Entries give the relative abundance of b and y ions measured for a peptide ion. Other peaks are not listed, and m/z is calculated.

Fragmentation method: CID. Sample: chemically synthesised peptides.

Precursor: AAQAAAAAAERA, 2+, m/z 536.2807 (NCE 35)
826.4053|60(b10) 801.4213|30(y9) 730.3842|60(y8) 697.3628|80(b9) 659.3471|90(y7)
626.3256|110(b8) 588.3100|90(y6) 555.2885|90(b7) 517.2729|120(y5) 500.7621|20(y11 2+)
491.7569|999(b11 2+) 484.2514|100(b6) 465.2436|60(y10 2+) 446.2358|130(y4) 413.2143|60(b5)
375.1987|60(y3) 342.1772|20(b4) 271.1401|10(b3) 246.1561|40(y2)

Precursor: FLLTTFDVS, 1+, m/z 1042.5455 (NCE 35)
937.5029|999(b8) 838.4345|363(b7) 782.3931|61(y7) 723.4076|136(b6) 669.3090|61(y6)
576.3392|45(b5) 568.2613|30(y5) 475.2915|30(b4)

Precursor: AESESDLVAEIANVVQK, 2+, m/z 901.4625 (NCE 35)
1655.8123|160(b16) 1527.7537|160(b15) 1428.6853|320(b14) 1385.7634|60(y13) 1329.6168|80(b13)
1298.7314|60(y12) 1215.5740|300(b12) 1183.7045|80(y11) 1144.5369|290(b11) 1070.6205|390(y10)
1031.4528|190(b10) 971.5520|999(y9) 865.9440|20(y16 2+) 831.3730|360(b8) 801.4227|30(y15 2+)
771.4723|400(y7) 732.3046|140(b7) 658.3882|490(y6) 619.2206|30(b6) 587.3511|410(y5)
486.2797|10(y9 2+) 473.3082|90(y4) 374.2398|160(y3) 275.1714|30(y2)

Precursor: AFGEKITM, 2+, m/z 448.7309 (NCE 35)
825.4175|10(y7) 747.4036|280(b7) 678.3491|999(y6) 646.3559|130(b6) 621.3276|40(y5)
533.2719|10(b5) 492.2850|40(y4) 413.2124|90(y7 2+) 405.1768|40(b4) 374.2054|30(b7 2+)
276.1343|20(b3) 251.1060|100(y2) 219.1128|300(b2) 150.0583|90(y1)

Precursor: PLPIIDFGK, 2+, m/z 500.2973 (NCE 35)
789.4505|999(y7) 692.3978|10(y6) 649.3920|40(b6) 579.3137|20(y5) 451.7709|20(y8 2+)
395.2289|330(y7 2+) 351.2027|60(y3) 211.1441|230(b2)

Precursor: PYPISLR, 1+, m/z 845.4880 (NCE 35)
748.4352|281(y6) 671.3763|265(b6) 585.3719|999(y5) 558.2922|234(b5) 488.3191|47(y4)
471.2602|515(b4) 375.2350|203(y3) 358.1761|546(b3) 288.2030|94(y2) 261.1234|312(b2)

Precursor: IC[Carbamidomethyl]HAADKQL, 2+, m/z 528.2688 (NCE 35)
942.4462|20(y8) 924.4356|20(b8) 796.3770|529(b7) 782.4155|539(y7) 668.2820|260(b6)
645.3566|220(y6) 574.3195|160(y5) 553.2551|100(b5) 503.2824|60(y4) 482.2180|170(b4)
471.7267|519(y8 2+) 462.7214|999(b8 2+) 411.1809|180(b3) 398.6922|120(b7 2+) 391.7114|529(y7 2+)
388.2554|130(y3) 274.1220|210(b2) 260.1605|110(y2)

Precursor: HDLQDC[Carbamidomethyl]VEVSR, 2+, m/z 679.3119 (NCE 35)
1220.5576|539(y10) 1183.5048|50(b10) 1105.5306|999(y9) 1096.4728|170(b9) 997.4044|160(b8)
992.4466|549(y8) 868.3618|100(b7) 864.3880|480(y7) 769.2933|40(b6) 749.3610|689(y6)
610.7824|50(y10 2+) 609.2627|490(b5) 592.2560|20(b10 2+) 589.3304|90(y5) 553.2690|20(y9 2+)
499.2058|20(b8 2+) 496.7269|30(y8 2+) 494.2358|180(b4) 490.2620|130(y4) 366.1772|110(b3)
361.2194|140(y3) 262.1510|90(y2) 253.0931|440(b2)

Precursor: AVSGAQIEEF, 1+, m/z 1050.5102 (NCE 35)
885.4312|999(b9) 880.4047|290(y8) 793.3727|40(y7) 756.3887|390(b8) 736.3512|20(y6)
665.3141|80(y5) 627.3461|350(b7) 537.2555|20(y4) 514.2620|100(b6) 386.2034|30(b5)

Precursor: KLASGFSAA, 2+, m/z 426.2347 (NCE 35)
762.4145|999(b8) 691.3774|428(b7) 610.2831|155(y7) 604.3453|428(b6) 539.2460|250(y6)
457.2769|48(b5) 452.2140|71(y5) 400.2554|107(b4) 395.1925|48(y4) 381.7109|809(b8 2+)
346.1923|48(b7 2+) 313.2234|226(b3) 248.1241|214(y3) 242.1863|71(b2) 161.0921|155(y2)

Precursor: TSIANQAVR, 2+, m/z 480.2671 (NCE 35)
785.4152|80(b8) 771.4471|430(y7) 686.3468|40(b7) 658.3631|999(y6) 615.3097|30(b6)
587.3260|579(y5) 473.2831|120(y4) 429.7432|80(y8 2+) 386.2272|779(y7 2+) 373.2082|190(b4)
345.2245|210(y3) 302.1711|130(b3) 274.1874|190(y2) 189.0870|160(b2) 175.1190|190(y1)